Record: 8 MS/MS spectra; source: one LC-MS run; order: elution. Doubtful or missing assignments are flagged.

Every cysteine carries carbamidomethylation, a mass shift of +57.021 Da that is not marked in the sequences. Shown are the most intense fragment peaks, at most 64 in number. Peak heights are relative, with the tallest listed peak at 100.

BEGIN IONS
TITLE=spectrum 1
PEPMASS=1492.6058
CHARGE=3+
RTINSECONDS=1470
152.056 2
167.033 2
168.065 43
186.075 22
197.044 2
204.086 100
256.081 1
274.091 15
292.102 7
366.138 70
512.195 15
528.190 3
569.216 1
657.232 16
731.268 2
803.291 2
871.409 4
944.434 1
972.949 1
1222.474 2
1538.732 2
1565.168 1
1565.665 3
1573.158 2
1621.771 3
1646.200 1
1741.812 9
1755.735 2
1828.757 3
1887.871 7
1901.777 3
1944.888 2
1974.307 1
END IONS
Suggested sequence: no reliable match

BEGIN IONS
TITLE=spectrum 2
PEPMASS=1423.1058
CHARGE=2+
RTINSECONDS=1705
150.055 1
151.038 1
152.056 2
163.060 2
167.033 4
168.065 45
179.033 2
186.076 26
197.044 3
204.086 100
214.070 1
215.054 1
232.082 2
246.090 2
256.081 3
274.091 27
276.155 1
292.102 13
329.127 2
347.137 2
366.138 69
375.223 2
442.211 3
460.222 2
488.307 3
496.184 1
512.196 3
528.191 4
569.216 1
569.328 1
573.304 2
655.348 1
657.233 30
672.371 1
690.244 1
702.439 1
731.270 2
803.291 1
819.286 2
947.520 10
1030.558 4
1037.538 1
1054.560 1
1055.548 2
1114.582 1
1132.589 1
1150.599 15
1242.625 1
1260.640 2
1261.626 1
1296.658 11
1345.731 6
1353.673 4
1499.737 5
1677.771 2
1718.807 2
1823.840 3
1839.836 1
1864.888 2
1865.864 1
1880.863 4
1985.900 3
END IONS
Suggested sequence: N(+1897.68)MTLLVEK
Confidence in the match: fairly confident
Lower-ranked matches: n/a
PTMs: an N-glycan of composition HexNAc4Hex4Fuc1NeuAc1 on N1; Residues whose order the peaks leave open: N1-M2, E7-K8
Fragment matches: 168.065 [HexNAc-2H2O oxonium]; 186.076 [HexNAc-H2O oxonium]; 204.086 [HexNAc oxonium]; 246.090 [b2]; 274.091 [NeuAc-H2O oxonium]; 276.155 [y2]; 292.102 [NeuAc oxonium]; 329.127 [b3-H2O]; 347.137 [b3]; 366.138 [HexHexNAc oxonium]; 375.223 [y3]; 442.211 [b4-H2O]; 460.222 [b4]; 488.307 [y4]; 512.196 [HexHexNAcFuc oxonium]; 528.191 [Hex2HexNAc oxonium]; 573.304 [b5]; 655.348 [b6-NH3]; 657.233 [HexHexNAcNeuAc oxonium]; 672.371 [b6]; 702.439 [y6]; 947.520 [Y0]; 1150.599 [Y1]; 1296.658 [Y1+Fuc]; 1353.673 [Y2]; 1499.737 [Y2+Fuc]; 1677.771 [Y4]; 1839.836 [Y5]

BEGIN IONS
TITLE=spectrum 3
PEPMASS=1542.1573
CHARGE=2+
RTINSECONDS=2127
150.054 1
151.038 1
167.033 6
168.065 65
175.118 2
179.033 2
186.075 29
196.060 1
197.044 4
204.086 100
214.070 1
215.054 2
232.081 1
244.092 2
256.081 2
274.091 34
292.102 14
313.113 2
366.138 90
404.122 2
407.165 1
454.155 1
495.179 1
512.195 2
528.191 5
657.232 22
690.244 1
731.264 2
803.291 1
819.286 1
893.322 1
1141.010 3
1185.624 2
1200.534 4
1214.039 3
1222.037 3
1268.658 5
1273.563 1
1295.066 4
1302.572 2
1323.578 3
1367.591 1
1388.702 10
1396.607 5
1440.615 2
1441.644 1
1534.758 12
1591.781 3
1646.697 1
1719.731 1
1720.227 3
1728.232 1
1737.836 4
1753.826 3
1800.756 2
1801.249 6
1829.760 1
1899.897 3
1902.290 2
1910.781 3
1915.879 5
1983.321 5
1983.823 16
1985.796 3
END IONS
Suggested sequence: unidentified

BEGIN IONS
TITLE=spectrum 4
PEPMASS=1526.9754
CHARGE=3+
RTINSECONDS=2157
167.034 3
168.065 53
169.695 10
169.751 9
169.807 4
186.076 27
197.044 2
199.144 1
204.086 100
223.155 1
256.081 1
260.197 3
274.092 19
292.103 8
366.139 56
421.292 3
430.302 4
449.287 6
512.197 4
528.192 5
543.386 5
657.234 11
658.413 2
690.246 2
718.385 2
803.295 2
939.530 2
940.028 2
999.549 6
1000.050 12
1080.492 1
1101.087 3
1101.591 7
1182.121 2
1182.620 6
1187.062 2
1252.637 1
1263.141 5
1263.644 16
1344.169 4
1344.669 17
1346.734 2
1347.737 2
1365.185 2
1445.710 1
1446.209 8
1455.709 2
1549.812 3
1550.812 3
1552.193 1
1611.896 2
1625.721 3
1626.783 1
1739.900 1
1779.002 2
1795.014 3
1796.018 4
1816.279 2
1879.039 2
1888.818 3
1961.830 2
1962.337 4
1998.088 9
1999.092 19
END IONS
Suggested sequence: no peptide assigned

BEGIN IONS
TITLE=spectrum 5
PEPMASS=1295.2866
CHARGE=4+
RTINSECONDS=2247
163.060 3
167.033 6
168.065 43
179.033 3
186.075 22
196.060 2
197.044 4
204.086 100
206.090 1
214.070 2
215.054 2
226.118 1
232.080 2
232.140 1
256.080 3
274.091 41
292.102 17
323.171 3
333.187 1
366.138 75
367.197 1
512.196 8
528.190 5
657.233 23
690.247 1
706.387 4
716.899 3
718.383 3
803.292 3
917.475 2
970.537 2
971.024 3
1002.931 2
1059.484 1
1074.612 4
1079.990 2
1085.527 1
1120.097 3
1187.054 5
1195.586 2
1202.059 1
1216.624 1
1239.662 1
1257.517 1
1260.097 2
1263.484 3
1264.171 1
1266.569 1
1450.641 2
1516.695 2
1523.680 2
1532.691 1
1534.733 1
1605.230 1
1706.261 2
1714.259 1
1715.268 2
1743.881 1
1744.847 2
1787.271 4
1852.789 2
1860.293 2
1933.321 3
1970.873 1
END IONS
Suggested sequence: ITPNNN(+3007.06)GTYACFVSNLATGR via the M+1 peak
Confidence in the match: fairly confident
Lower-ranked matches: n/a
PTMs: an N-glycan of composition HexNAc5Hex6Fuc1NeuAc3 on N6; Residues whose order the peaks leave open: I1-Y9, A10-V13, S14-A17, G19-R20
Fragment matches: 168.065 [HexNAc-2H2O oxonium]; 186.075 [HexNAc-H2O oxonium]; 204.086 [HexNAc oxonium]; 232.140 [y2]; 274.091 [NeuAc-H2O oxonium]; 292.102 [NeuAc oxonium]; 333.187 [y3]; 366.138 [HexHexNAc oxonium]; 512.196 [HexHexNAcFuc oxonium]; 528.190 [Hex2HexNAc oxonium]; 657.233 [HexHexNAcNeuAc oxonium]; 718.383 [y7]; 1085.527 [Y0²⁺]; 1187.054 [Y1²⁺]; 1195.586 [y11]; 1260.097 [Y1+Fuc²⁺]; 1450.641 [Y4²⁺]

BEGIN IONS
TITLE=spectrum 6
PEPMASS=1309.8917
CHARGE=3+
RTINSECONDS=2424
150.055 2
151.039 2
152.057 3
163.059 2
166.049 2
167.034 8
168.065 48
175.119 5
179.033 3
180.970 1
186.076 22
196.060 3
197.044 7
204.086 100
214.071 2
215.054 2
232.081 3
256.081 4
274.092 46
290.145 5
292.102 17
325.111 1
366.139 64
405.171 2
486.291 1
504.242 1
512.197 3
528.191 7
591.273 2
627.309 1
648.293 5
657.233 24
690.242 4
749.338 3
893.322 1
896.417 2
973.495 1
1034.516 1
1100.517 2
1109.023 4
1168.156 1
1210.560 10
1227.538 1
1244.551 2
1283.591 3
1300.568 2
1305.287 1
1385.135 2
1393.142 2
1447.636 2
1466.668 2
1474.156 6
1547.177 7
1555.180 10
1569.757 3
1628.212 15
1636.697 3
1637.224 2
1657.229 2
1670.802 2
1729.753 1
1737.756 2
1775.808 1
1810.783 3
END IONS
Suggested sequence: SLGSGGSVSQLFSNFTGSVDDR, glycosylated (about 1711 Da of glycan, composition uncertain)
Confidence in the match: fairly confident
Lower-ranked matches: n/a
Fragment matches: 168.065 [HexNAc-2H2O oxonium]; 175.119 [y1]; 186.076 [HexNAc-H2O oxonium]; 204.086 [HexNAc oxonium]; 274.092 [NeuAc-H2O oxonium]; 290.145 [y2]; 292.102 [NeuAc oxonium]; 366.139 [HexHexNAc oxonium]; 405.171 [y3]; 504.242 [y4]; 528.191 [Hex2HexNAc oxonium]; 591.273 [y5]; 627.309 [b8-H2O]; 648.293 [y6]; 657.233 [HexHexNAcNeuAc oxonium]; 749.338 [y7]; 896.417 [y8]; 973.495 [b11]; 1109.023 [Y0²⁺]; 1210.560 [Y1²⁺]; 1227.538 [y11-NH3]; 1244.551 [y11]; 1393.142 [Y3²⁺]; 1474.156 [Y4²⁺]; 1555.180 [Y5²⁺]; 1569.757 [b16]

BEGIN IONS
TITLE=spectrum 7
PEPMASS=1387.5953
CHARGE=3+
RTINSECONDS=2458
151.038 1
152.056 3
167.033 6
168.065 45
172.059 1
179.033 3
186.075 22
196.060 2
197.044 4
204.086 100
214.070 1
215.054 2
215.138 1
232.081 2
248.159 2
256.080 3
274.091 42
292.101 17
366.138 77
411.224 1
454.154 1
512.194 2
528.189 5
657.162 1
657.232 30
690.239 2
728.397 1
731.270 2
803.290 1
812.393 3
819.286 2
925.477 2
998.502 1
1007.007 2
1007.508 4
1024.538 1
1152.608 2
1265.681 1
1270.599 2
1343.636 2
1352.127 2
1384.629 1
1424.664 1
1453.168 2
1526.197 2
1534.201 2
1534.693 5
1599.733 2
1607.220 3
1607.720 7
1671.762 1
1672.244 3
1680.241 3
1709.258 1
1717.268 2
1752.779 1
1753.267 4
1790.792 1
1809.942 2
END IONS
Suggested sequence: LN(+2350.83)DTTLQVLNTWYTK
Confidence in the match: fairly confident
Lower-ranked matches: n/a
PTMs: an N-glycan of composition HexNAc4Hex5Fuc1NeuAc2 on N2; Residues whose order the peaks leave open: L1-T5, N10-W12, T14-K15
Fragment matches: 168.065 [HexNAc-2H2O oxonium]; 186.075 [HexNAc-H2O oxonium]; 204.086 [HexNAc oxonium]; 215.138 [int TL]; 248.159 [y2]; 274.091 [NeuAc-H2O oxonium]; 292.101 [NeuAc oxonium]; 366.138 [HexHexNAc oxonium]; 411.224 [y3]; 512.194 [HexHexNAcFuc oxonium]; 528.189 [Hex2HexNAc oxonium]; 657.232 [HexHexNAcNeuAc oxonium]; 812.393 [y6]; 925.477 [y7]; 1007.007 [Y1²⁺]; 1007.508 [y8-NH3]; 1024.538 [y8]; 1152.608 [y9]; 1265.681 [y10]; 1270.599 [Y4²⁺]; 1809.942 [Y0]

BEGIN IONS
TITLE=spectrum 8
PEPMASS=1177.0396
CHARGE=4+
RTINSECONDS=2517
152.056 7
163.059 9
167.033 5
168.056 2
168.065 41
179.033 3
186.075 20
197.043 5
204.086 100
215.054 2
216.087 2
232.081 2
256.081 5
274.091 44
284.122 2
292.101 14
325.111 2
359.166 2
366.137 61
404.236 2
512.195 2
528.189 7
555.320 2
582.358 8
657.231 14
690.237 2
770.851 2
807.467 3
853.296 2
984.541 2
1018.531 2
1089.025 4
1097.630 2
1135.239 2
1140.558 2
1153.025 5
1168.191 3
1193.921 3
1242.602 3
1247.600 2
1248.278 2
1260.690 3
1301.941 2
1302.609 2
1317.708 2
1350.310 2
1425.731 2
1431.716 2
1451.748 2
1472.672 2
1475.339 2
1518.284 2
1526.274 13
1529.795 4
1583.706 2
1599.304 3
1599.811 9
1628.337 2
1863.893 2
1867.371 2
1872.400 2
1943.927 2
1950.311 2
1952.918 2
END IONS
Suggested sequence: RSDSVILNVLYGPDAPTISPLN(+1856.66)TSYR
Confidence in the match: fairly confident
Lower-ranked matches: n/a
PTMs: an N-glycan of composition HexNAc3Hex5Fuc1NeuAc1 on N22; Residues whose order the peaks leave open: R1-D3, S4-V9, P13-D14, A15-R26
Fragment matches: 168.065 [HexNAc-2H2O oxonium]; 186.075 [HexNAc-H2O oxonium]; 204.086 [HexNAc oxonium]; 274.091 [NeuAc-H2O oxonium]; 284.122 [int PDA]; 292.101 [NeuAc oxonium]; 359.166 [b3]; 366.137 [HexHexNAc oxonium]; 512.195 [HexHexNAcFuc oxonium]; 528.189 [Hex2HexNAc oxonium]; 657.231 [HexHexNAcNeuAc oxonium]; 984.541 [b9]; 1097.630 [b10]; 1247.600 [Y5³⁺]; 1260.690 [b11]; 1317.708 [b12]; 1526.274 [Y1²⁺]; 1529.795 [b14]; 1599.304 [Y1+Fuc²⁺]; 1599.811 [Y1+Fuc²⁺ 13C]

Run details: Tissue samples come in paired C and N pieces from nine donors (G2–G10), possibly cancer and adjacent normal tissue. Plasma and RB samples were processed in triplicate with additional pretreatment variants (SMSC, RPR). Protease: trypsin. Note that fragmentation was by HCD.